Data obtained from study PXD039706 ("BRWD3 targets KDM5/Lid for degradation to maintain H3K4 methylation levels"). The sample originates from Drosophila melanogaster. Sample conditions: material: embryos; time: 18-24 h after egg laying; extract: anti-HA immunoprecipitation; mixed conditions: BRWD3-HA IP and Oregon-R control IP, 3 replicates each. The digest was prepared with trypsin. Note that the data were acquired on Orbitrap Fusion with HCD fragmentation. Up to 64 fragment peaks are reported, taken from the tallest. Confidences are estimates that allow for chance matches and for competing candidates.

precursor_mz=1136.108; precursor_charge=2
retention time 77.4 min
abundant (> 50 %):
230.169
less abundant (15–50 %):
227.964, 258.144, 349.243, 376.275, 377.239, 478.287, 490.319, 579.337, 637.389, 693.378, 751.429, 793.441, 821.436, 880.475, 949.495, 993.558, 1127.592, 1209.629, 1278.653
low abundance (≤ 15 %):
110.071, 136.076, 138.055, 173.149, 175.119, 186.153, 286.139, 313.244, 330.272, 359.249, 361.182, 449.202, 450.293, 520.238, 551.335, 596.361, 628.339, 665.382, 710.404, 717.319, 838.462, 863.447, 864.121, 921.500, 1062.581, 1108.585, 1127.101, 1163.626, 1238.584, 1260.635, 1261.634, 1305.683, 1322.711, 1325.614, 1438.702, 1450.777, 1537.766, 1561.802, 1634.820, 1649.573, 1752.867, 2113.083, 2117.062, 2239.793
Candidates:
  [TMT6plex]-FTTNQQLTDLENFNK[TMT6plex], probability 99%
PTMs: a TMT 6/10/11-plex tag on the N-terminus and a TMT 6/10/11-plex tag on K15; Monoisotopic mass: 2270.1949 Da; Explained intensity: 72%; Precursor neutral mass: 2270.201 Da
Fragment assignments:
376.275 → y1
490.319 → y2
637.389 → y3
751.429 → y4
880.475 → y5
993.558 → y6
1108.585 → y7
1209.629 → y8
1322.711 → y9
1450.777 → y10
377.239 → b1
478.287 → b2
579.337 → b3
693.378 → b4
821.436 → b5
949.495 → b6
1062.581 → b7
1163.626 → b8
1278.653 → b9
1634.820 → b12
359.249 → y1-NH3
863.447 → y5-NH3
1305.683 → y9-NH3
1561.802 → y11-NH3
1260.635 → b9-H2O
1261.634 → b9-NH3
349.243 → a1
450.293 → a2
551.335 → a3
665.382 → a4
793.441 → a5
921.500 → a6
1127.101 → p-H2O^2+
1127.592 → p-NH3^2+
230.169 → whole tag